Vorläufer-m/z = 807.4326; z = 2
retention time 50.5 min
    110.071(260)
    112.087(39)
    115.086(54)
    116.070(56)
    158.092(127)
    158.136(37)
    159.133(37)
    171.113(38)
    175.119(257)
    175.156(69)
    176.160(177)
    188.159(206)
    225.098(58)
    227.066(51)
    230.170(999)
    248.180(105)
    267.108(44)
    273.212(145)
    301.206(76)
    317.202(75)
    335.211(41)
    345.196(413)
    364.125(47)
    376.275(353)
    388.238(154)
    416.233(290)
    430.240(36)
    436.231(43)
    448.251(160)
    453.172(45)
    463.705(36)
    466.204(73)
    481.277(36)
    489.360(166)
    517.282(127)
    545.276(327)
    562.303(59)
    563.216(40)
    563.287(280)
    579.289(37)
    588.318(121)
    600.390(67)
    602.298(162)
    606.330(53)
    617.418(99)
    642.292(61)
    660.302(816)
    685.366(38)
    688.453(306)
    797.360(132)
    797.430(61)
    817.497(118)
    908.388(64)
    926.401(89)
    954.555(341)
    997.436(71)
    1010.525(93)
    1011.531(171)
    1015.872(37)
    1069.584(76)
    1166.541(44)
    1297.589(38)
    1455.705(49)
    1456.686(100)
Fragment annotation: 230.17 whole tag | 660.30 b4 | 345.20 b1 | 376.28 y1 | 954.56 y6 | 545.28 b3 | 688.45 y4 | 416.23 b2 | 110.07 imm H | 489.36 y2 | 388.24 a2 | 797.36 b5 | 517.28 a3 | 817.50 y5 | 617.42 y3 | 926.40 b6 | 1069.58 y7 | 317.20 a1 | 466.20 internal HEAQ | 997.44 b7 | 600.39 y3-NH3 | 908.39 b6-H2O | 642.29 b4-H2O | 453.17 internal AEN(deam)H | 267.11 internal HE | 463.71 b6++
Matches:
  (tmt)-DAEN(deam)HEAQLK(tmt) [secure]
Molecular formula: C63[13C]8H114N16[15N]2O24; Theoretical neutral mass: 1612.8462 Da; Precursor error: +2.7 ppm; Source protein: Nuclear migration protein nudC (NUDC, Q9Y266); Protein's organism: Homo sapiens; Observed mass: 1612.851 Da; Stretches of unproven order: none

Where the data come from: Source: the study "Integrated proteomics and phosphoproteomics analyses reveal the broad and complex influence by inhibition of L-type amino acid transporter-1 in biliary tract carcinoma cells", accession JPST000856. The material is from Homo sapiens. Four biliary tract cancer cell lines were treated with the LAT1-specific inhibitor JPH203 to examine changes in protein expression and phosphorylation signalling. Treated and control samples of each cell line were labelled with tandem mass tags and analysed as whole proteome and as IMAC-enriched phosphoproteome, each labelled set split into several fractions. Cells treated with JPH203 for 1 day; proteins digested, TMT-labelled, phosphopeptides enriched by immobilized metal affinity chromatography (IMAC) or whole proteome analysed; fractionated; LC-MS/MS on Q Exactive with MS2-based TMT quantitation. Sample details: strain: KKU-100; material: biliary tract cancer cells; extract: whole proteome. Cleaved with trypsin. Acquisition instrument: Q Exactive.